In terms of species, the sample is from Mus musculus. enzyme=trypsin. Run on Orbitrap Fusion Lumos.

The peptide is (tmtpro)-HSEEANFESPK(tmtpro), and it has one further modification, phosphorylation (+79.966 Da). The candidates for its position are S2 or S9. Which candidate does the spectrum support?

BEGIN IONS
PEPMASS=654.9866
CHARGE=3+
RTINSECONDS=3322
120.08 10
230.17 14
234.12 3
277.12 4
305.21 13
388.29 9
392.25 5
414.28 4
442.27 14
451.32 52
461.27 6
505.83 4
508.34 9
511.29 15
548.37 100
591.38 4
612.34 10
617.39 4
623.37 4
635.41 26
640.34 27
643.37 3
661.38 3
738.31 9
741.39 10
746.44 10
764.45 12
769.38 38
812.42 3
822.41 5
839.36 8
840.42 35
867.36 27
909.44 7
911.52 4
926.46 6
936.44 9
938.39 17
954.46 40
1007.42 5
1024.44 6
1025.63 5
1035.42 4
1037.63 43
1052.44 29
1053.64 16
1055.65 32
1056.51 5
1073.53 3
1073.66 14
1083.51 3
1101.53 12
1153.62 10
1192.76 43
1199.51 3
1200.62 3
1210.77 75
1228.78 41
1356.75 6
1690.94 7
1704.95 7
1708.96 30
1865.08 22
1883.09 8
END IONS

The modification lies on S2, hence (tmtpro)-HS(ph)EEANFESPK(tmtpro). The observation of y3 at 635.41, b4 at 867.36 and b6 at 1052.44 is consistent with S2 and inconsistent with S9.

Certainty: 0.99
Labelled peaks: 451.32 = y1, 548.37 = y2, 635.41 = y3, 764.45 = y4, 911.52 = y5, 442.27 = b1, 738.31 = b3, 867.36 = b4, 938.39 = b5, 1052.44 = b6, 1199.51 = b7, 617.39 = y3-H2O, 746.44 = y4-H2O, 511.29 = b2-H3PO4, 640.34 = b3-H3PO4, 769.38 = b4-H3PO4, 840.42 = b5-H3PO4, 954.46 = b6-H3PO4, 1035.42 = b6-NH3, 1101.53 = b7-H3PO4, 414.28 = a1, 839.36 = a4, 1024.44 = a6, 277.12 = int. FE, 120.08 = F immonium, 305.21 = whole tag